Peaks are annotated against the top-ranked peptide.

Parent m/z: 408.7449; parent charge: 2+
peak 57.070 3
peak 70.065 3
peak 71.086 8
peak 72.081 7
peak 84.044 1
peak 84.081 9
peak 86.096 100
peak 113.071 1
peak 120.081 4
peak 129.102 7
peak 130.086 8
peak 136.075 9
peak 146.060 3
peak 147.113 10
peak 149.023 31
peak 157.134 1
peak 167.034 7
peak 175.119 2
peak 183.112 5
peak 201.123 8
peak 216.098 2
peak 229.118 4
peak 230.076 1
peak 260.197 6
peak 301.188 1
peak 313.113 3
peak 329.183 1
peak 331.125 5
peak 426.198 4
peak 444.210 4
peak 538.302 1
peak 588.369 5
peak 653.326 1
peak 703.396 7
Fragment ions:
ion	m/z
y1	147.113
y2	260.197
y5	588.369
y6	703.396
b2	229.118
b4	444.210
y1-H2O	129.102
y1-NH3	130.086
b4-H2O	426.198
a2	201.123
internal-NT	216.098
internal-DN	230.076
internal-DNT-H2O	313.113
internal-NTL	329.183
internal-DNT	331.125
imm K-NH3	84.081
imm L/I	86.096
Proposed peptide: IDNTLIK (prob. 50%); else LDNTLIK (prob. 50%)
Precursor neutral mass: 815.475 Da

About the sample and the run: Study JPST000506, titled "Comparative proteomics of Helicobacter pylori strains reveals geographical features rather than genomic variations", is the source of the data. Sample conditions: organism: Helicobacter pylori. Digested with trypsin.